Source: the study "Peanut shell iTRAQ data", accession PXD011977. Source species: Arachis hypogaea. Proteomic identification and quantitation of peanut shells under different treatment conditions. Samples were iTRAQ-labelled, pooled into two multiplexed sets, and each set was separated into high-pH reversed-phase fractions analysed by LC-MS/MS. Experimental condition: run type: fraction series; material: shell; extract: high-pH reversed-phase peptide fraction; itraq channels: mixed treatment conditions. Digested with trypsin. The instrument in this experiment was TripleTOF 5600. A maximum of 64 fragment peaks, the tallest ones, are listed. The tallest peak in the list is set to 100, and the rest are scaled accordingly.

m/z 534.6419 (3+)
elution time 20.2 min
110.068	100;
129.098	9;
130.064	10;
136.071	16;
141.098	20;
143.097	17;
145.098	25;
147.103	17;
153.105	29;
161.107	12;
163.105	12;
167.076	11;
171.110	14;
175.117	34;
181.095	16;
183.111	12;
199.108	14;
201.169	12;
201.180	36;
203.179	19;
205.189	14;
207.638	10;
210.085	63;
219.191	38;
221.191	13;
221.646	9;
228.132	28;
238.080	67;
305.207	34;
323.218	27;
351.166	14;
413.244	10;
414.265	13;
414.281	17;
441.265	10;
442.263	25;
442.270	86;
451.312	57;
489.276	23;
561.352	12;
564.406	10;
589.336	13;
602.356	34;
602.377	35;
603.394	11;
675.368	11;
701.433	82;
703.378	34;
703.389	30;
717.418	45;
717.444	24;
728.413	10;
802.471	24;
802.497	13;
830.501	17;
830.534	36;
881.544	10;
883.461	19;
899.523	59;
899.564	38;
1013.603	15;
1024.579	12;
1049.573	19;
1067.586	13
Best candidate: [+304.2054]-HFNPTVLNLSR (prob. 99%)
Mods: an iTRAQ 8-plex tag on the N-terminus
Molecular formula: C65[13C]7H116N21[15N]O19
Monoisotopic mass: 1600.8992 Da
Precursor error: +2.9 ppm
Bond coverage: 8 of 10
Protein match: Methionine gamma-lyase (Ahy_B09g097316, A0A444XPF7)
Residues: 91-101
Fragment assignments:
H immonium: 110.07
y1: 175.12
y8-H2O^2: 441.27
b1: 442.27
y4: 489.28
b2: 589.34
y5: 602.36
y6: 701.43
b3: 703.38
y7: 802.47
b5-H2O: 883.46
y8: 899.52